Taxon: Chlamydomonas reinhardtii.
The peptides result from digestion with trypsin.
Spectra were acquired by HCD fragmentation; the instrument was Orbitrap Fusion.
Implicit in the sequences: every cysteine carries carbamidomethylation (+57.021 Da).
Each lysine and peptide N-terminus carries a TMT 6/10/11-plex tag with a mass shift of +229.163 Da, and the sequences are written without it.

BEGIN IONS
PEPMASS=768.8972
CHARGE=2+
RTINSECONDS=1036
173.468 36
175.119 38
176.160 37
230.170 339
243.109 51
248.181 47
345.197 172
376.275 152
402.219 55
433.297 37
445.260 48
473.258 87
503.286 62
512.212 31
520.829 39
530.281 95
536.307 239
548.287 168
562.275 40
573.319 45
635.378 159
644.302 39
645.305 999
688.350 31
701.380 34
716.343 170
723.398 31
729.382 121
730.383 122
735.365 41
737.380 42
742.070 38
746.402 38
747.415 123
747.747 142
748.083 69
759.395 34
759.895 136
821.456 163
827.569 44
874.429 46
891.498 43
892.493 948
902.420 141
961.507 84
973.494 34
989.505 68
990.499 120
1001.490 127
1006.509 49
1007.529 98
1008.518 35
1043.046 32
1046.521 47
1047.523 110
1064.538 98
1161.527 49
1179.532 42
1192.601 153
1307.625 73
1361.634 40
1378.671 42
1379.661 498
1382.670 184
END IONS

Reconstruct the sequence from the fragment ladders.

Taking the precursor at m/z 768.8972 with its charge of 2+, we get a neutral mass of 1535.780 Da.

We read the y series from the C-terminus, starting from water plus a proton (19.018):
y1 376.275: +357.257 = K(+229.16)
y2 536.307: +160.032 = C(+57.02)
y3 635.378: +99.071 = V
y4 821.456: +186.078 = W
y5 892.493: +71.037 = A
y6 1007.529: +115.036 = a mass that would fit D
y7 1064.538: +57.009 = G
y(n) 1192.601: +128.063 = possibly Q, or A + G
From the end of the y ladder to the whole peptide (MH+): 344.19 = D with the terminal +229.16

b-ion series, N-terminus onward, starting at 1.007 (a proton):
b1 345.197: +344.190 = D with the terminal +229.16
b2 402.219: +57.022 = G
b3 473.258: +71.039 = A
b4 530.281: +57.023 = G
b5 645.305: +115.024 = a mass that would fit D
b6 716.343: +71.038 = A
b7 902.420: +186.077 = W
b8 1001.490: +99.070 = V
b9 1161.527: +160.037 = C(+57.02)
Whole peptide (MH+, less water) minus the last b ion: 357.25 = K(+229.16)

So far the sequence reads DGAG[115.024]AWVCK, with masses in place of the unread parts.

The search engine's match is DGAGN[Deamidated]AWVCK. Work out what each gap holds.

N[Deamidated] weighs 115.027, for the gap of 115.024.
The whole peptide comes to 1535.781 Da, against 1535.780 measured.

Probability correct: 99%
Labelled peaks:
230.17 intact tag
345.20 b1
376.28 y1
402.22 b2
445.26 a3
473.26 b3
530.28 b4
536.31 y2
635.38 y3
645.31 b5
688.35 a6
716.34 b6
759.90 p-H2O++
821.46 y4
874.43 a7
892.49 y5
902.42 b7
973.49 a8
990.50 y6-NH3
1001.49 b8
1007.53 y6
1047.52 y7-NH3
1064.54 y7
1161.53 b9
1192.60 y9